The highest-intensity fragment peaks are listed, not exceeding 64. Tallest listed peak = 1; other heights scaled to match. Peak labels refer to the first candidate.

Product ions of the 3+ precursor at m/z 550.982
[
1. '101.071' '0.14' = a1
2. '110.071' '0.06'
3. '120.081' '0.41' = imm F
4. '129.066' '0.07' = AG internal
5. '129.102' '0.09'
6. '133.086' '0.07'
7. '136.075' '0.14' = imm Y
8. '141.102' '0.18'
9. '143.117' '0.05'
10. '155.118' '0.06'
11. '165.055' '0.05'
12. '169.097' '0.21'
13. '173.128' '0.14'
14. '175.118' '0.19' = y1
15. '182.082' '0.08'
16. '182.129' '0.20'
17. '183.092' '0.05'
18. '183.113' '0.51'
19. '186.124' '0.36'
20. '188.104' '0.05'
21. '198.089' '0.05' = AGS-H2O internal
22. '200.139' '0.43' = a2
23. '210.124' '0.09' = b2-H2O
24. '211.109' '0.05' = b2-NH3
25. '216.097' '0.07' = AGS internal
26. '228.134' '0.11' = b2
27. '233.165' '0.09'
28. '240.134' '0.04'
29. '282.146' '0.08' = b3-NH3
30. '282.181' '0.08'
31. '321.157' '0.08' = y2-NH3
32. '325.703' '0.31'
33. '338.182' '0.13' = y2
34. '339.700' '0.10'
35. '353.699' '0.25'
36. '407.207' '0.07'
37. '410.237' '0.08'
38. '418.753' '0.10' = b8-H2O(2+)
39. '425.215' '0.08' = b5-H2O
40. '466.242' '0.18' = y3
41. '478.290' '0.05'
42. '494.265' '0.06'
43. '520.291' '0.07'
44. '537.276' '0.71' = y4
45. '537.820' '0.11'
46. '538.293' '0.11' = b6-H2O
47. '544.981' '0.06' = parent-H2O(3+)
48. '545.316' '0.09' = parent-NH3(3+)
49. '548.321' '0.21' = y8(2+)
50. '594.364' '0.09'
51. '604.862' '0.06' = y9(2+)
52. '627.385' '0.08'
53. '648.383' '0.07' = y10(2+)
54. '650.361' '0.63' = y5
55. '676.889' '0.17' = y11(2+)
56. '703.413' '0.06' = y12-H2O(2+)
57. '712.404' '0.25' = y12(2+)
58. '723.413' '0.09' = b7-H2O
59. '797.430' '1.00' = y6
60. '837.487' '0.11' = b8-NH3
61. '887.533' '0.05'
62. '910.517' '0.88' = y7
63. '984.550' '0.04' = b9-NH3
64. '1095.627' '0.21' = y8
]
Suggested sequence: QVAGSLK(cam)LFLAQYR [0.90]
Monoisotopic mass: 1649.9253 Da | Matched intensity: 66% | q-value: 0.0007 | Source protein: ATP synthase subunit alpha, mitochondrial (ATP1, P07251)

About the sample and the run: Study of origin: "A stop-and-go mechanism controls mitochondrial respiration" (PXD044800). The material is from Saccharomyces cerevisiae. Mitochondria solubilised in digitonin for blue-native PAGE slices, or in Laemmli buffer for SDS-PAGE sections; in-gel tryptic digestion; nano-LC C18 reversed phase; Orbitrap Exploris 480, positive mode, data-dependent HCD MS/MS, label-free. Recorded for this sample: material: mitochondria. Enzyme: trypsin. The spectra were recorded on Orbitrap Exploris 480.